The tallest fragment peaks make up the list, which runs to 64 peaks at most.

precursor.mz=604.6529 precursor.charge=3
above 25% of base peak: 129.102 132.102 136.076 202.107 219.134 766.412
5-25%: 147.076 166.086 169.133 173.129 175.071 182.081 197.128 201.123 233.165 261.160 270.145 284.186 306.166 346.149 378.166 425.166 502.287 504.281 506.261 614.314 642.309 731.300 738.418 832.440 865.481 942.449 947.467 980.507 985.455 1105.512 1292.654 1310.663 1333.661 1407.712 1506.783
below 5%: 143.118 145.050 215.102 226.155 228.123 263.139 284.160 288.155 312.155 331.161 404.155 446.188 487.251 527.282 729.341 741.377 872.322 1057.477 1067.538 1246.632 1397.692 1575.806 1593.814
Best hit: FLKDVYVDSKDPVSSL
Probability correct: 99%
Mods: none
Mass error: +0.9 ppm
Matched intensity: 54%
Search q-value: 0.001
Taxon: Homo sapiens
Order not fixed by the main ion series: F1-L2, K3-D4, V5-Y6, K10-D11
Peak identities:
132.10 y1
219.13 y2
306.17 y3
502.29 y5
832.44 y8
947.47 y9
261.16 b2
504.28 b4
766.41 b6
865.48 b7
980.51 b8
1067.54 b9
1310.66 b11
1407.71 b12
1506.78 b13
1593.81 b14
201.12 y2-H2O
288.16 y3-H2O
487.25 b4-NH3
1292.65 b11-H2O
1575.81 b14-H2O
233.17 a2
738.42 a6
147.08 int(SS-CO)
169.13 int(PV-CO)
175.07 int(SS)
197.13 int(PV)
215.10 int(DV)
263.14 int(VY)
284.16 int(PVS)
312.16 int(DPV)
331.16 int(DSK)
378.17 int(DVY)
446.19 int(DSKD)
506.26 int(KDVY)
136.08 imm. Y

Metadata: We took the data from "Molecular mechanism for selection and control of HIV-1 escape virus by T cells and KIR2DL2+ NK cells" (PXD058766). Organisms in this study: Homo sapiens and Human immunodeficiency virus 1. Data were acquired on peptides that had not been treated with a protease. Data were collected on Q Exactive HF.